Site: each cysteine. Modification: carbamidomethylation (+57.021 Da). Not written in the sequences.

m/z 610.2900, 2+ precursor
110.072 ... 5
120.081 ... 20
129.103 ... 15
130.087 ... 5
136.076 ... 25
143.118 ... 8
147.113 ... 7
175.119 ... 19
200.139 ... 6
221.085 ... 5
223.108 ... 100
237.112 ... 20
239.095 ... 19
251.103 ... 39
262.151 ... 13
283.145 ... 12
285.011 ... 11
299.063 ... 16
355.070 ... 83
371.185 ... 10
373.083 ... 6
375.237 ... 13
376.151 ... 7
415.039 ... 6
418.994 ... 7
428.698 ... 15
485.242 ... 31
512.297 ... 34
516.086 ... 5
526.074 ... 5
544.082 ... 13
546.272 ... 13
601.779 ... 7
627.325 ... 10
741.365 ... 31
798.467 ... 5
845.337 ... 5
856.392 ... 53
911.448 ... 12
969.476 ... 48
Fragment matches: Imm-H at 110.072 | Imm-Y at 136.076 | y1 at 175.119 | a2 at 223.108 | b2 at 251.103 | y2 at 262.151 | y6^2 at 371.185 | y3 at 375.237 | y7^2 at 428.698 | y8^2 at 485.242 | y4 at 512.297 | parent-NH3^2 at 601.779 | y5 at 627.325 | y6 at 741.365 | b7 at 845.337 | y7 at 856.392 | y8 at 969.476
First choice: SYLDNDHLSR
P(correct): 99%
Calculated monoisotopic mass: 1218.5629 Da
Mass error: +2.1 ppm
Explained intensity: 60%
Backbone bonds with an ion: 8 of 9
From protein: Kelch-like protein 15 (KLHL15, Q96M94)
Species: Homo sapiens
Order not shown by the fragments: S1-Y2

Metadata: In terms of species, the sample is from Homo sapiens. The data were collected using HCD fragmentation.